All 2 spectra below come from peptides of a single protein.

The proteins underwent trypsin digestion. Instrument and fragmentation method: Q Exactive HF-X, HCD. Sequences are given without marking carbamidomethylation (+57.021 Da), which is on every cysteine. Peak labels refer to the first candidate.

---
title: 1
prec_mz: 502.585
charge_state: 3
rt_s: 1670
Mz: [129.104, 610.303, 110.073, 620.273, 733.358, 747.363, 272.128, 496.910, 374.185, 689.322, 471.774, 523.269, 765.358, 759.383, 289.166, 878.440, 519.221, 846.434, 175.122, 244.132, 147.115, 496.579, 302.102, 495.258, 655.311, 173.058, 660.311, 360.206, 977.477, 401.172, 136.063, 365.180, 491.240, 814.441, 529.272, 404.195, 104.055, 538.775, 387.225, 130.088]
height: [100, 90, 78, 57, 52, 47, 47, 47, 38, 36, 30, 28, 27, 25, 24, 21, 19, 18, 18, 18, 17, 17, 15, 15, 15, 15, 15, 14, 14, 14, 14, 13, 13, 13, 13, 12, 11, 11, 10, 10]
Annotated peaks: Imm-M at 104.055, Imm-H at 110.073, internal-GD at 173.058, y1 at 175.122, internal-GDE at 302.102, y3 at 360.206, y6-H2O 2+ at 365.180, y6 2+ at 374.185, internal-GDEV at 401.172, precursor-H2O 3+ at 496.579, precursor-NH3 3+ at 496.910, y4 at 523.269, b5 at 529.272, y9 2+ at 538.775, y5 at 610.303, b6 at 660.311, y12 2+ at 689.322, y6 at 747.363, b7 at 759.383, y7 at 846.434, b8-H2O at 878.440, y8 at 977.477
First choice: KGDEVMVHSYGQR - 0.99

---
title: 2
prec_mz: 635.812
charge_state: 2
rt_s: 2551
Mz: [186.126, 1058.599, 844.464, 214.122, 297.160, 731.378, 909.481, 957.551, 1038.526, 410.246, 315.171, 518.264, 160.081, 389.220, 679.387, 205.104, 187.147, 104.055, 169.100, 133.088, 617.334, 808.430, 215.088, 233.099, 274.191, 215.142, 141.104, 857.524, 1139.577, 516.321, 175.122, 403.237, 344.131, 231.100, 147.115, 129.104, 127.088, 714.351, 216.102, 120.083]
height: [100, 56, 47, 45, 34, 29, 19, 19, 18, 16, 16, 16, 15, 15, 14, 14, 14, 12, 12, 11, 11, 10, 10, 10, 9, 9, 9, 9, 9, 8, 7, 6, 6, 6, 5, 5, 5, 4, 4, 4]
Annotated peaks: Imm-M at 104.055, y1 at 175.122, a2 at 205.104, b2-H2O at 215.088, b2 at 233.099, y2 at 274.191, b3-H2O at 344.131, y3 at 403.237, y4 at 516.321, y5 at 679.387, y6 at 808.430, y7 at 909.481, y8 at 1038.526, y9 at 1139.577
First choice: MTETEYLEVR - 0.99
Probable second peptide in the scan: NVTILNVENQK [z=2] - y1 at 147.115, b2 at 214.122, b3 at 315.171, y3 at 389.220, y4 at 518.264, y5 at 617.334, y6 at 731.378, y7 at 844.464, y8 at 957.551, y9 at 1058.599

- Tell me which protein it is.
  Endonuclease MutS2 (mutS2, A0AAW8RDT4, Carnobacterium divergens).

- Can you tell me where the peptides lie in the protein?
  MTETEYLEVR (531-540), KGDEVMVHSYGQR (644-656).

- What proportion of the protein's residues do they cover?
  23 of the 788 residues, or 3%.